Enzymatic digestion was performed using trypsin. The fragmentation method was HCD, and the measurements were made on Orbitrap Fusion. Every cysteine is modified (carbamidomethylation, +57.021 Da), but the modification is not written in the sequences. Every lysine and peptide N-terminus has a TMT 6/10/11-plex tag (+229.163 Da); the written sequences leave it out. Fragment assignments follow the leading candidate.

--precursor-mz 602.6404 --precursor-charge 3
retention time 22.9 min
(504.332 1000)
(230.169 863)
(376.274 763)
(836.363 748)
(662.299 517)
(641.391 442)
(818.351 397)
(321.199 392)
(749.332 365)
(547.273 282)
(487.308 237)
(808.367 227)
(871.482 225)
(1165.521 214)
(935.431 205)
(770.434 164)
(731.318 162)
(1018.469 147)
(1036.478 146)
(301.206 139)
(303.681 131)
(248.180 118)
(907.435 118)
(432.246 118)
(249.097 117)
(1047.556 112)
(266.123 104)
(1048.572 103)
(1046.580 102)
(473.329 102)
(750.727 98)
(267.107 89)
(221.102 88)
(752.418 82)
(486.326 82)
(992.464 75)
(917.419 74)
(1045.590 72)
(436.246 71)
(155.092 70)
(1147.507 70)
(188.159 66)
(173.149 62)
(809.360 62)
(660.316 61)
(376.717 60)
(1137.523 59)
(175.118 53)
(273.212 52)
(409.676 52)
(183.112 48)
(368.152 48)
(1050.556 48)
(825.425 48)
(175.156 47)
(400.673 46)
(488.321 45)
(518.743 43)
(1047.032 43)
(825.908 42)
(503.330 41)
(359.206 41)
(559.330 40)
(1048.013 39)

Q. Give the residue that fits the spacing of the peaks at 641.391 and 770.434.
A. For a gap of 129.043, the match is glutamate (E), with residue mass 129.043.

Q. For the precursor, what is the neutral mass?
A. That works out to 1804.899 Da: (m/z − 1.00728) × 3.

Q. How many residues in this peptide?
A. 12 residues in total.

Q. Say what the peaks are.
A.
- y1 +K, 376.27
- y2 +Q, 504.33
- y3 +H, 641.39
- y3 2+, 321.20
- y4 +E, 770.43
- y5 +T, 871.48
- y5 2+, 436.25
- b1 +A, 301.21
- b2 +M, 432.25
- b3 +D, 547.27
- b4 +D, 662.30
- b5 +S, 749.33
- b6 +S, 836.36
- b7 +V, 935.43
- b8 +T, 1036.48
- b9 +E, 1165.52
- y2-NH3, 487.31
- y4-H2O, 752.42
- y4-H2O 2+, 376.72
- b5-H2O, 731.32
- b6-H2O, 818.35
- b7-H2O, 917.42
- b8-H2O, 1018.47
- b9-H2O, 1147.51
- a1, 273.21
- a6, 808.37
- a7, 907.44
- a9, 1137.52
- internal EH-H2O, 249.10
- internal HQ, 266.12
- internal EH, 267.11
- internal TEH, 368.15
- whole tag, 230.17

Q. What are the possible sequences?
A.
1. AMDDSSVTEHQK, 99%

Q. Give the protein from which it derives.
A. Carnitine O-acetyltransferase (CRAT, P43155), residues 481 to 492.

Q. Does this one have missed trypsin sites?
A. Missed sites: 0.

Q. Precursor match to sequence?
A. The error is -2.1 ppm, given a calculated m/z of 602.6416.

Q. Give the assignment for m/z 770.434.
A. The peak at m/z 770.434 is the ion y4, which here means the last 4 residues (EHQK), charge 1+.